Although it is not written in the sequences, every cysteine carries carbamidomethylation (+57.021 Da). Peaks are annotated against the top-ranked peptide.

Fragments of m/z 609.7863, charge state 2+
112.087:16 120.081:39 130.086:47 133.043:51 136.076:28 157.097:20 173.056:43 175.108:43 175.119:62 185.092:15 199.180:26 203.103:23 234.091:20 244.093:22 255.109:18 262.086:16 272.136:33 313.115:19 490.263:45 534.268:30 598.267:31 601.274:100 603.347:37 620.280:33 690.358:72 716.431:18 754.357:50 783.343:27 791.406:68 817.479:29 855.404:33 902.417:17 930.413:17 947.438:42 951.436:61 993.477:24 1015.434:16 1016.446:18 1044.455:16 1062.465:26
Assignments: 601.27 -> p-NH3^2, 175.12 -> y1, 947.44 -> y7, 120.08 -> Imm-F, 620.28 -> b5, 272.14 -> b2, 136.08 -> Imm-Y, 783.34 -> b6, 1062.47 -> y8, 255.11 -> b2-NH3, 930.41 -> b7, 902.42 -> a7, 112.09 -> Imm-R-NH3, 1044.46 -> b8
Sequence: RDGYQYFNR
How sure: high
Mods: none
Elemental formula: C54H75N17O16
Error: +0.2 ppm
Share of listed intensity explained: 35%
Backbone bonds with an ion: 6 of 8
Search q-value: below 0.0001
From protein: Outer membrane autotransporter barrel domain protein (HMPREF0397_1639, D5REK4)
Protein positions: 970-978
Protein's organism: Fusobacterium nucleatum

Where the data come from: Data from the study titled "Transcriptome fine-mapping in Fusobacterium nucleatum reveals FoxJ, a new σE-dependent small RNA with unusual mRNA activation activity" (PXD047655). Organism(s): Fusobacterium nucleatum subsp. nucleatum ATCC 23726. Peptides were generated by digestion with trypsin. The spectra come from Orbitrap Fusion, and fragmentation was by HCD.